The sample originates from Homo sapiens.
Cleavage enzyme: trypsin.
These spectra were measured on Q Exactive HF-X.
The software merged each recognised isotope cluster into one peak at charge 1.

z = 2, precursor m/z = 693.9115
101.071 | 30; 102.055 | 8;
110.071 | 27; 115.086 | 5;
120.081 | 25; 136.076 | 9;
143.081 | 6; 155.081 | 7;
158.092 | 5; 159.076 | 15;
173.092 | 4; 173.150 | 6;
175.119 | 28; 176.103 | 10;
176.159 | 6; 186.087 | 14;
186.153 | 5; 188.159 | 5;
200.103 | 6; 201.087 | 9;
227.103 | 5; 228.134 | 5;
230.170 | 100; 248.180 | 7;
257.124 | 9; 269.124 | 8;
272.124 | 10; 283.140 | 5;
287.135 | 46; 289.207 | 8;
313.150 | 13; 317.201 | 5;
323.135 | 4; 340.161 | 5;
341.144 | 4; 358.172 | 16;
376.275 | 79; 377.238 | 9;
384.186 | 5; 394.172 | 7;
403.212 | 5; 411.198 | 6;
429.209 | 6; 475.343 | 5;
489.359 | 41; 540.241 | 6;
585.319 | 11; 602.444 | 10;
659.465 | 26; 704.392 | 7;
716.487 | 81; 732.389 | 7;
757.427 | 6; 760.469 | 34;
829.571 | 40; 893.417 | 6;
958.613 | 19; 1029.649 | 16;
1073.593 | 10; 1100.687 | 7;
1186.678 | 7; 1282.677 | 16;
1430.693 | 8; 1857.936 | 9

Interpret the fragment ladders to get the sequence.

The precursor has m/z 693.9115 and charge 2+, which gives a neutral mass of 1385.808 Da.

y ions read from the C-terminal end; the starting point is water plus a proton (19.018):
y1 376.275: +357.257 = K(+229.16)
y2 489.359: +113.084 = L/I
y3 602.444: +113.085 = L/I
y4 659.465: +57.021 = G
y5 716.487: +57.022 = G
y6 829.571: +113.084 = L/I
y7 958.613: +129.042 = E
y8 1029.649: +71.036 = A
y9 1100.687: +71.038 = A
Spacing between the final y ion and MH+: 286.13 = an open gap

b ladder from the N-terminus, baseline proton = 1.007:
b2 159.076: +158.069 = a gap consistent with A + S, or G + T
b3 287.135: +128.059 = Q
b4 358.172: +71.037 = A
b5 429.209: +71.037 = A

These steps get as far as {158.069}QAAELGGLLK(tmt), leaving the gaps open. Mass does not tell L from I, so L stands for either.

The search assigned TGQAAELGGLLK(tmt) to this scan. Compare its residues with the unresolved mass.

158.069 Da is TG, whose residues add up to 158.069.
The peptide's calculated mass is 1385.808 Da.

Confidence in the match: 0.99
Annotated peaks: 101.071: immonium Q; 102.055: immonium E; 115.086: int(AA-CO); 143.081: int(AA); 158.092: int(GQ-CO); 159.076: b2; 173.092: int(AE-CO); 186.087: int(GQ); 200.103: int(QA); 201.087: int(AE); 228.134: int(LGG); 230.170: tag ion; 257.124: int(GQA); 269.124: b3-H2O; 272.124: int(AAE); 287.135: b3; 340.161: b4-H2O; 341.144: b4-NH3; 358.172: b4; 376.275: y1; 411.198: b5-H2O; 429.209: b5; 489.359: y2; 540.241: b6-H2O; 602.444: y3; 659.465: y4; 716.487: y5; 829.571: y6; 958.613: y7; 1029.649: y8; 1100.687: y9